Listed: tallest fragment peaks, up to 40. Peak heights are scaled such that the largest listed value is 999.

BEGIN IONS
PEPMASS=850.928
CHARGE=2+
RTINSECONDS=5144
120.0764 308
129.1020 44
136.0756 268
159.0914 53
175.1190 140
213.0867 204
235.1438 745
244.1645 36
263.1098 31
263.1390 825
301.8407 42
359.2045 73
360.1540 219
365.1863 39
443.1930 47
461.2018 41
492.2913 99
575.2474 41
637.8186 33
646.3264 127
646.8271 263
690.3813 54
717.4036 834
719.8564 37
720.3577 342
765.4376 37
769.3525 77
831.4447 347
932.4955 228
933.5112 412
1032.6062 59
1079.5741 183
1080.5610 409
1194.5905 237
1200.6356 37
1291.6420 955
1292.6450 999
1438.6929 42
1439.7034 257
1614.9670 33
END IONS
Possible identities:
- YVFPDFTNPQGFLR (prob. 99%)
Modified residues: none
Monoisotopic mass: 1699.8358 Da
Intensity explained: 72%
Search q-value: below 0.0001
Order not shown by the fragments: Y1-V2, P9-Q10, G11-L13
Annotated peaks: immonium Y (136.0756), y1 (175.1190), int(PD) (213.0867), a2 (235.1438), b2 (263.1390), int(FPD) (360.1540), int(PDFT) (461.2018), y4 (492.2913), int(PDFTN) (575.2474), y11-17^2 (637.8186), y11^2 (646.3264), y6 (717.4036), y12^2 (719.8564), b6 (769.3525), y7 (831.4447), y8 (932.4955), y9 (1079.5741), y10 (1194.5905), y11 (1291.6420), y11 M+1 (1292.6450), y12 (1438.6929)

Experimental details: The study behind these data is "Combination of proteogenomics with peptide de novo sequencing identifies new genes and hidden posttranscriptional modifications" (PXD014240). This one is from Sordaria macrospora. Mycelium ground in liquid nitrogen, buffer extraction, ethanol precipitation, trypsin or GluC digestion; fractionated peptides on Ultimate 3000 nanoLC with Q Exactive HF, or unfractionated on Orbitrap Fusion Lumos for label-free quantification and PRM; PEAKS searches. Conditions of this sample: strain: R19027 (wild type); genotype: wild type; genome: PRJNA391581; material: mycelium; time: 7 days; medium: BMM liquid medium; method: trypsin digestion, pH 8. The peptides come from proteins digested with trypsin.